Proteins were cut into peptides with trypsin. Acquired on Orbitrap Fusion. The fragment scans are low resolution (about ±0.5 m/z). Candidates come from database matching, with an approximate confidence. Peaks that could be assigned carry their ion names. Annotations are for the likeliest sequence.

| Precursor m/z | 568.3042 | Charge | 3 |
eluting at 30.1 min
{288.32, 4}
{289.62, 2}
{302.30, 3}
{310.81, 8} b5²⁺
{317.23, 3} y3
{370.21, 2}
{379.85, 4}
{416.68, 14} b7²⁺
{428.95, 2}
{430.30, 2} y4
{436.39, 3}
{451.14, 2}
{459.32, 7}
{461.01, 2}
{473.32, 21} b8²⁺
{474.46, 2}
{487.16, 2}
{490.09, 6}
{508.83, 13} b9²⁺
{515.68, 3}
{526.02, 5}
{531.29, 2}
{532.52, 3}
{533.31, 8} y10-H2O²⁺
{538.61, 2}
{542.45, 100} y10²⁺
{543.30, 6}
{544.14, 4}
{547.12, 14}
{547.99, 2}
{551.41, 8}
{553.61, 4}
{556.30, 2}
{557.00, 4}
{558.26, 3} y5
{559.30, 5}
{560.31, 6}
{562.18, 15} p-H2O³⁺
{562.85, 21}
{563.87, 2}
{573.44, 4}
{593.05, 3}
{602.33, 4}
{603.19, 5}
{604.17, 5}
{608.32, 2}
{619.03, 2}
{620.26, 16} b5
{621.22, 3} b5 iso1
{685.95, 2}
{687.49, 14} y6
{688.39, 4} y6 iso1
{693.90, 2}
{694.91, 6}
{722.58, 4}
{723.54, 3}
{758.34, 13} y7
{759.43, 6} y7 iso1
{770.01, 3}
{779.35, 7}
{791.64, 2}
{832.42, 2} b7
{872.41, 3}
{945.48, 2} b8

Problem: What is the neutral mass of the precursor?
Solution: 1701.891 Da; that is (m/z − 1.00728) times 3.

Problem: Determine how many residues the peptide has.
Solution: Peptide length = 15 residues.

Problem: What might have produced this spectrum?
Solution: HIHMTPDIAEQLGLK (99%)

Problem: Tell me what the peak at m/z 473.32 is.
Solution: Assignment for m/z 473.32: b8²⁺, i.e. the first 8 residues (HIHMTPDI), charge 2+.

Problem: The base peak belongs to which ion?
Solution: The peak at m/z 542.45 is assigned to y10²⁺, which represents the last 10 residues (PDIAEQLGLK), charge 2+.

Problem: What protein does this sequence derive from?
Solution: Phosphate propanoyltransferase (PTZ04_17065, A0ABT5USW4), residues 147 to 161 (shared; other genes: 2).